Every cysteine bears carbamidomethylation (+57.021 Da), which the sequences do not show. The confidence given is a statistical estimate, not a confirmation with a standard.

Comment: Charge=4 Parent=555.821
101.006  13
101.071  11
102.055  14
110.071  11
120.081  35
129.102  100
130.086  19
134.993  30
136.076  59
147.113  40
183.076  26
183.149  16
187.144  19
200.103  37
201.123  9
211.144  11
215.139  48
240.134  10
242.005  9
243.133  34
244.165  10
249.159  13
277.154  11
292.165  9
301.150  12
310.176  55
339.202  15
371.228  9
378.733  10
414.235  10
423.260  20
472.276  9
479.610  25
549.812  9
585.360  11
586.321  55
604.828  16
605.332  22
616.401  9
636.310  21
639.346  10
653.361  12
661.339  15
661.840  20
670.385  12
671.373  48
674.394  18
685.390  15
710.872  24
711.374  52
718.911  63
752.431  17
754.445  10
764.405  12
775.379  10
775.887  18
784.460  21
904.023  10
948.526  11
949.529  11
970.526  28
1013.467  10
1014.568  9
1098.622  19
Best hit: AQTLKELPLQKGDIVYIYK
Chance of being right: 99%
Modifications: none
Elemental formula: C104H170N24O29
Monoisotopic mass: 2219.2566 Da
Protein match: Sorbin and SH3 domain-containing protein 1 (SORBS1, Q9BX66)
Protein positions: 806-824
Organism: Homo sapiens
Matched peaks:
101.006  13 ?
101.071  11 immonium Q
102.055  14 immonium E
110.071  11 ?
120.081  35 ?
129.102  100 y1-H2O
130.086  19 y1-NH3
134.993  30 ?
136.076  59 immonium Y
147.113  40 y1
183.076  26 b2-NH3
183.149  16 int. LP-CO
187.144  19 int. TL-CO
200.103  37 b2
201.123  9 ?
211.144  11 int. LP
215.139  48 int. TL
240.134  10 ?
242.005  9 ?
243.133  34 int. EL
244.165  10 ?
249.159  13 int. YI-CO
277.154  11 int. YI
292.165  9 y2-H2O
301.150  12 b3
310.176  55 y2
339.202  15 int. PLQ
371.228  9 int. LKE
378.733  10 ?
414.235  10 b4
423.260  20 y3
472.276  9 int. TLKE
479.610  25 y12^3
549.812  9 y9^2
585.360  11 ?
586.321  55 y4
604.828  16 ?
605.332  22 y10-NH3^2
616.401  9 ?
636.310  21 ?
639.346  10 int. PLQKGD
653.361  12 b6-H2O
661.339  15 ?
661.840  20 ?
670.385  12 y11^2
671.373  48 b6
674.394  18 y17^3
685.390  15 y5
710.872  24 ?
711.374  52 ?
718.911  63 y12^2
752.431  17 ?
754.445  10 ?
764.405  12 ?
775.379  10 ?
775.887  18 ?
784.460  21 b7
904.023  10 y15^2
948.526  11 ?
949.529  11 ?
970.526  28 y8
1013.467  10 ?
1014.568  9 ?
1098.622  19 y9

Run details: The sample material stems from Homo sapiens. The sample: run type: fraction series; material: ureter tissue; clinical group: healthy; extract: whole tissue protein extract, OFFGel isoelectric focusing prefractionation, tryptic digest; method: Q Exactive, 120 min reversed-phase gradient, DDA; fraction: OFFGel fraction 5. enzyme=trypsin. The technique used to fragment the peptides was HCD.